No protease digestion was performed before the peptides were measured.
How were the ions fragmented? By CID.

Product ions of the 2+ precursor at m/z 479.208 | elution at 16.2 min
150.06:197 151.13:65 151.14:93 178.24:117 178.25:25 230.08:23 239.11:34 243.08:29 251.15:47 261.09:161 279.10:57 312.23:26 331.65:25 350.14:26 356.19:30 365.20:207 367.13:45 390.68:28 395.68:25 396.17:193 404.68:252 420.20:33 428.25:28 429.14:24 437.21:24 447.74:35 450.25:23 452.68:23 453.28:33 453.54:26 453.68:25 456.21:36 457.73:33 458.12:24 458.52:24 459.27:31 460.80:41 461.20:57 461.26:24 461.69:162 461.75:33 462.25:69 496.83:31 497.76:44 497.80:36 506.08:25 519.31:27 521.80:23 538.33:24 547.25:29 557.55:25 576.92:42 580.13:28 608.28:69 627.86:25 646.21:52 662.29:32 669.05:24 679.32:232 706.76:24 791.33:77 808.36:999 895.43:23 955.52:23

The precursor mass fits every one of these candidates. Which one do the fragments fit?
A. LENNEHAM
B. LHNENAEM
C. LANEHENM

Best fit: B
b and y ions matched in the spectrum: 3 for A, 9 for B and 3 for C.

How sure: secure
Interpreted peaks:
y1	150.06
b2	251.15
y2-H2O	261.09
y2	279.10
b6-NH3²⁺	331.65
y3	350.14
b3	365.20
b7-H2O²⁺	395.68
b7-NH3²⁺	396.17
b7²⁺	404.68
b5	608.28
b6-NH3	662.29
b6	679.32
b7-NH3	791.33
b7	808.36